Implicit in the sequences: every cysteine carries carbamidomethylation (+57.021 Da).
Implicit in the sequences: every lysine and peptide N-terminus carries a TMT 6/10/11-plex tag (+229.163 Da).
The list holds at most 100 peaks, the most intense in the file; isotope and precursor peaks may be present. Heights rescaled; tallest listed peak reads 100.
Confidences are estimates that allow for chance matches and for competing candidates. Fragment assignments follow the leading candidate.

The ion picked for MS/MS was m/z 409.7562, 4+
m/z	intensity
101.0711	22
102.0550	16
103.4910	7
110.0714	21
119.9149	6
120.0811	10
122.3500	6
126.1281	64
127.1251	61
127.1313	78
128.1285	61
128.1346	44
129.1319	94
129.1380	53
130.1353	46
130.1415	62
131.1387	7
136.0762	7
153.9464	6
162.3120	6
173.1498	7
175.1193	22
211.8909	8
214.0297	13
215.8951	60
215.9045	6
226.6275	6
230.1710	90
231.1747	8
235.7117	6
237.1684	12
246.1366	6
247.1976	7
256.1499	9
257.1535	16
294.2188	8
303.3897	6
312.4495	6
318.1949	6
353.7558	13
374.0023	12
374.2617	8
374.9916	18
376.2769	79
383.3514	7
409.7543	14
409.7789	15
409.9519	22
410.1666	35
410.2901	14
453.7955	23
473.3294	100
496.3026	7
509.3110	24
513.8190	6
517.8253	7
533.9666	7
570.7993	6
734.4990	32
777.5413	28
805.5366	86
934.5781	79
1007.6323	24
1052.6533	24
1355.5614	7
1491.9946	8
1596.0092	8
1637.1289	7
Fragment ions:
ion	m/z
y1 +K	376.2769
y2 +P	473.3294
y2++	237.1684
b1++ +K	294.2188
b2 +F	734.4990
b3 +A	805.5366
b4 +E	934.5781
b5-H2O++	509.3110
a3	777.5413
prec++++	409.7543
immonium Q	101.0711
immonium E	102.0550
immonium F	120.0811
intact tag	230.1710
reporter ion	126.1281
reporter ion	127.1251
reporter ion	127.1313
reporter ion	128.1285
reporter ion	128.1346
reporter ion	129.1319
reporter ion	129.1380
reporter ion	130.1353
reporter ion	130.1415
reporter ion	131.1387
intact tag 13C	231.1747
Potential peptides:
#1 KFAETQPK (prob. 99%)
Chemical formula: C67[13C]12H129N14[15N]3O19
Precursor error: -0.4 ppm
From protein: Elongation factor 1-gamma (EEF1G, P26641)
Protein positions: 220-227
Protein's organism: Homo sapiens
Order taken from the database: T5-Q6

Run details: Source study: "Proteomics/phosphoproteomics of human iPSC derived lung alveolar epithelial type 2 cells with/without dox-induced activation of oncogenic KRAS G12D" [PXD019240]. The specimen is from Homo sapiens. Recorded for this sample: strain: iPSC line with NKX2-1 GFP and SFTPC tdTomato reporters; material: iPSC-derived alveolar epithelial type 2 cells; genotype: doxycycline-inducible KRAS G12D in AAVS1; extract: whole proteome; tmt mix: doxycycline vs vehicle. Proteolytic enzyme: trypsin. The instrument used was Q Exactive HF-X. Charge deconvolution was applied to those fragments whose charge was readable.